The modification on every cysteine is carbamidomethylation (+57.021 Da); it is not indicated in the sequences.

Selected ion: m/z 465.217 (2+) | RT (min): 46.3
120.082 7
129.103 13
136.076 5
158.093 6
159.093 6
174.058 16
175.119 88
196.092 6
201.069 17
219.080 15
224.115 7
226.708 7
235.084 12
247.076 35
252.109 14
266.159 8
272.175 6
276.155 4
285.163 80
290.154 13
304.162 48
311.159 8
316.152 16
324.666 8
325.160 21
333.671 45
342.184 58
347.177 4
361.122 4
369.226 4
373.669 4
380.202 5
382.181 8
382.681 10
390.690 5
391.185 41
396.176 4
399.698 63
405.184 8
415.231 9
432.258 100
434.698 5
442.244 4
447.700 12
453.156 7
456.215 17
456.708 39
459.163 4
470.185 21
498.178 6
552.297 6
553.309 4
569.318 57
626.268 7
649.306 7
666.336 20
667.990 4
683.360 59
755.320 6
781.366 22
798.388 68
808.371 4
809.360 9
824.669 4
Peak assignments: 158.093: y1-NH3; 175.119: y1; 219.080: a2; 224.115: internal NH-CO; 247.076: b2; 252.109: internal NH; 276.155: y4-H2O 2+; 285.163: y4 2+; 304.162: y2; 333.671: y5-NH3 2+; 342.184: y5 2+; 361.122: b3; 380.202: internal NHK; 390.690: y6-H2O 2+; 391.185: y6-NH3 2+; 399.698: y6 2+; 415.231: y3-NH3; 432.258: y3; 456.215: prec-H2O 2+; 456.708: prec-NH3 2+; 470.185: a4; 498.178: b4; 552.297: y4-NH3; 569.318: y4; 626.268: b5; 666.336: y5-NH3; 683.360: y5; 755.320: b6; 781.366: y6-NH3; 798.388: y6
Sequence: MDNHKER
Confidence in the match: near certain, 99%
Modified residues: none
Share of listed intensity explained: 78%
Residues whose order the peaks leave open: none

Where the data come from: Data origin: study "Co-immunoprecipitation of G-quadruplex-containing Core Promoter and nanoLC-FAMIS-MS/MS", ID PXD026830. The specimen is from Homo sapiens. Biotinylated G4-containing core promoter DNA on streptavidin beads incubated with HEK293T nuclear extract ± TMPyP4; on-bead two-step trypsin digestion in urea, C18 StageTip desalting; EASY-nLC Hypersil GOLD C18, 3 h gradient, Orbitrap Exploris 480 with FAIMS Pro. The sample: strain: HEK293T; material: nuclear extract; extract: pull-down with biotinylated G4-containing core promoter DNA; treatment: vehicle (DMSO). Digestion was done with trypsin. MS2 spectra: HCD, acquired on Orbitrap Exploris 480.